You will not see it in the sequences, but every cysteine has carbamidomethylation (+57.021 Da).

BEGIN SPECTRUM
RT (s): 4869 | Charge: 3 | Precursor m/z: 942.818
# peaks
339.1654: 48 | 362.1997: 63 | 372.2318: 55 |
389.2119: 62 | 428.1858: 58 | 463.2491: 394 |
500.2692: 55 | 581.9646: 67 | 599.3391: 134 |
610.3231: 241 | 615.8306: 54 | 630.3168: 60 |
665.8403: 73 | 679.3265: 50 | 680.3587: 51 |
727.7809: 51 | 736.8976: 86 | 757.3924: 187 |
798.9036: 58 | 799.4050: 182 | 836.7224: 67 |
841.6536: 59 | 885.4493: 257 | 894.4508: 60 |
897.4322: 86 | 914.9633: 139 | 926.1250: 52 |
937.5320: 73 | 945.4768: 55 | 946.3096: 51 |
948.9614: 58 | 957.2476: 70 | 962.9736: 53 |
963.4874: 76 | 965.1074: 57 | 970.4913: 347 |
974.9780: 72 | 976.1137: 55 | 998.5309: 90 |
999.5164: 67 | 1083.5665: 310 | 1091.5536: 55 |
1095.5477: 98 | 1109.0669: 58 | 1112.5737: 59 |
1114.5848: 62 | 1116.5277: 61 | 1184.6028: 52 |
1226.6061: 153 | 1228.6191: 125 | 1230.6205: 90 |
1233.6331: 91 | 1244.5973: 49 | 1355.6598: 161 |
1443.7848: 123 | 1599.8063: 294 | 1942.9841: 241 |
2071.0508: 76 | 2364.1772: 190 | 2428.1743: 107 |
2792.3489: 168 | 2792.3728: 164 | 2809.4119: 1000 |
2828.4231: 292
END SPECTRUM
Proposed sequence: KIEEVQNEIFQLENNIQFFTNTK (0.99)
Formula: C127H196N32O41; Bond coverage: 15 of 22; Neutral mass: 2825.432 Da
Peak annotations: 362.1997 [y3], 463.2491 [y4], 610.3231 [y5], 757.3924 [y6], 885.4493 [y7], 998.5309 [y8], 1112.5737 [y9], 1226.6061 [y10], 1355.6598 [y11], 798.9036 [y13^2], 1228.6191 [y20^2], 500.2692 [b4], 599.3391 [b5], 970.4913 [b8], 1083.5665 [b9], 1230.6205 [b10], 615.8306 [b10^2], 914.9633 [b15^2], 1109.0669 [b18^2], 2364.1772 [b19], 1095.5477 [y9-NH3], 962.9736 [b16-NH3^2]

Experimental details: Organism: Flavobacterium johnsoniae. The sample: medium: CYE medium. Proteolysis was carried out with trypsin. Spectrometer: timsTOF Pro.